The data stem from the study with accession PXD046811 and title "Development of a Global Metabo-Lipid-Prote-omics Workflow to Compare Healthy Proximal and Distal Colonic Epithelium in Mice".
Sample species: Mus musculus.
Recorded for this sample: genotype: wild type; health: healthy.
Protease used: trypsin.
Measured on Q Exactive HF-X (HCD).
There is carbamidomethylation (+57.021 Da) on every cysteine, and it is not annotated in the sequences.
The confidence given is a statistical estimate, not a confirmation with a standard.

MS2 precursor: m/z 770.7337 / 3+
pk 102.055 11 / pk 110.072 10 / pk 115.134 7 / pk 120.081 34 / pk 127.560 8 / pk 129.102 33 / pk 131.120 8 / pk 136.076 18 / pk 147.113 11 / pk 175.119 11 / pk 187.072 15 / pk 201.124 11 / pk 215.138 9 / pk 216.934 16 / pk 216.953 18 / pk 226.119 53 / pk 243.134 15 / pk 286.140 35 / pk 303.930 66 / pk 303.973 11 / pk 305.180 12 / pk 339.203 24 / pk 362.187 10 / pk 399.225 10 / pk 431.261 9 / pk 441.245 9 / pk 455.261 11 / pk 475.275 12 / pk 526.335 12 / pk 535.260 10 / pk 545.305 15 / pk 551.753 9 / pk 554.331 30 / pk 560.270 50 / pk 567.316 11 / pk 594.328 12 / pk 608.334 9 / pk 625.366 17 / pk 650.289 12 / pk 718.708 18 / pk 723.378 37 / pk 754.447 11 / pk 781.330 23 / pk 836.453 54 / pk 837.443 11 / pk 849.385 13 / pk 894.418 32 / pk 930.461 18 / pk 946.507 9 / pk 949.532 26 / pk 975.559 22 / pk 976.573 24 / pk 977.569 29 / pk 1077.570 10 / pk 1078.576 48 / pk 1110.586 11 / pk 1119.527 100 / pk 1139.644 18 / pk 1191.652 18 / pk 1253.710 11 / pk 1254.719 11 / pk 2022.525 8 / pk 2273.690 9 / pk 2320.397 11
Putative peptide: HTEILEILEIPQLMDTCVR
Conf.: high, 99%
Other candidates: none
Precursor mass error: +1.4 ppm
Intensity explained: 42%
Bonds covered: 11 of 18
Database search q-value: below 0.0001
Source protein: Conserved oligomeric Golgi complex subunit 8 (Cog8, Q9JJA2)
Organism: Mus musculus
Order taken from the database: H1-L5, P11-Q12, T16-V18
Ions assigned:
immonium E: 102.055
immonium H: 110.072
y1: 175.119
internal IPQ: 339.203
b6(2+): 362.187
b8(2+): 475.275
y4: 535.260
y9-17(2+): 551.753
y9(2+): 560.270
b5: 594.328
y5: 650.289
b6: 723.378
y6: 781.330
b7: 836.453
y7: 894.418
b16-17(2+): 930.461
b8: 949.532
b9: 1078.576
y9: 1119.527
b10: 1191.652